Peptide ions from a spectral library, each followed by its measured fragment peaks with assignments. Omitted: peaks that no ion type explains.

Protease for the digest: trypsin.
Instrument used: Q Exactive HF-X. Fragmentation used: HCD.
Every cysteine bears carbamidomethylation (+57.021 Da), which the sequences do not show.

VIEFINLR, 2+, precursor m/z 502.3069
[102.06:0.01] imm E;
[120.08:0.16] imm F;
[175.12:0.09] y1;
[185.17:0.92] a2;
[200.14:0.01] int. IN-28;
[213.16:0.29] b2;
[215.14:0.05] int. IE-28;
[228.14:0.02] int. IN;
[243.14:0.06] int. IE;
[249.13:0.02] int. EF-28;
[271.18:0.02] y2-17;
[277.12:0.02] int. EF;
[288.21:0.12] y2;
[342.21:0.06] b3;
[375.21:0.01] int. FIN;
[385.22:0.04] y3-17;
[390.21:0.02] int. IEF;
[402.25:0.10] y3;
[515.34:0.13] y4;
[662.41:0.36] y5;
[774.43:0.04] y6-17;
[791.45:1.00] y6;
[904.54:0.10] y7
Certainty: confident, 98%

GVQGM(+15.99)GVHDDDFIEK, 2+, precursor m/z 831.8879
[101.07:0.26] imm Q;
[129.10:0.64] a2;
[130.09:0.20] y1-17;
[147.11:0.42] y1;
[157.10:0.21] b2;
[258.15:0.39] y2-18;
[276.16:0.55] y2;
[285.16:0.12] b3;
[342.18:0.11] b4;
[389.24:0.14] y3;
[536.32:0.25] y4;
[651.34:0.15] y5;
[689.81:0.20] y12(2+);
[744.83:0.14] y13-18(2+);
[745.33:0.37] y13-17(2+);
[753.84:0.17] y13(2+);
[799.89:1.00] parent-64(2+);
[822.87:0.11] parent-18(2+);
[881.40:0.20] y7;
[1018.46:0.52] y8;
[1127.46:0.15] b11;
[1174.55:0.25] y10;
[1274.53:0.17] b12;
[1314.62:0.12] y12-64;
[1378.61:0.13] y12;
[1387.62:0.17] b13;
[1516.66:0.10] b14
Certainty: confident, 99%